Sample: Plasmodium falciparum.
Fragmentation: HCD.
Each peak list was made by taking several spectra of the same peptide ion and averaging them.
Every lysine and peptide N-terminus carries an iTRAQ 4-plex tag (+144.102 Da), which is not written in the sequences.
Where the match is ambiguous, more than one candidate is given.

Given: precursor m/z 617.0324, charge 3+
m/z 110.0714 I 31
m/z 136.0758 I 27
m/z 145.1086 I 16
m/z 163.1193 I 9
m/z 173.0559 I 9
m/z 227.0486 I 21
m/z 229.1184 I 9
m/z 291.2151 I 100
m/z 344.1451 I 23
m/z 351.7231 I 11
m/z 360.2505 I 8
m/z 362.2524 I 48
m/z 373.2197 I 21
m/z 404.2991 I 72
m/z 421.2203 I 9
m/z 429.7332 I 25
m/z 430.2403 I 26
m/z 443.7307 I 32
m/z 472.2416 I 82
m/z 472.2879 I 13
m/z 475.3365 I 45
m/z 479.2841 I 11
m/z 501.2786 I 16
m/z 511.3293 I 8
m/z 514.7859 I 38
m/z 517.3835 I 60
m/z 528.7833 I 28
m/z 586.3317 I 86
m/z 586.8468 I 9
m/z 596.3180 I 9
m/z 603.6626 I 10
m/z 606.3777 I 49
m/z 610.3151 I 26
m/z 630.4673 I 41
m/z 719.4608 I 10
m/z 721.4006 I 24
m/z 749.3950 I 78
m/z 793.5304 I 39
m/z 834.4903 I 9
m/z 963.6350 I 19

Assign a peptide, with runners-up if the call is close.
LDVNYHGIYLLIK
Probability correct: 0.99
Close rivals: none close

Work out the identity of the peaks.
Imm-H 110.0714
Imm-Y 136.0758
intact tag 145.1086
y1 291.2151
b2 373.2197
y2 404.2991
b6++ 443.7307
b7++ 472.2416
b3 472.2879
y3 517.3835
b8++ 528.7833
b4 586.3317
b9++ 610.3151
y4 630.4673
a5 721.4006
b5 749.3950
y5 793.5304
y7 963.6350

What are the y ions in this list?
y1, y2, y3, y4, y5 and y7.

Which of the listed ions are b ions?
b2, b3, b4, b5, b6, b7, b8 and b9.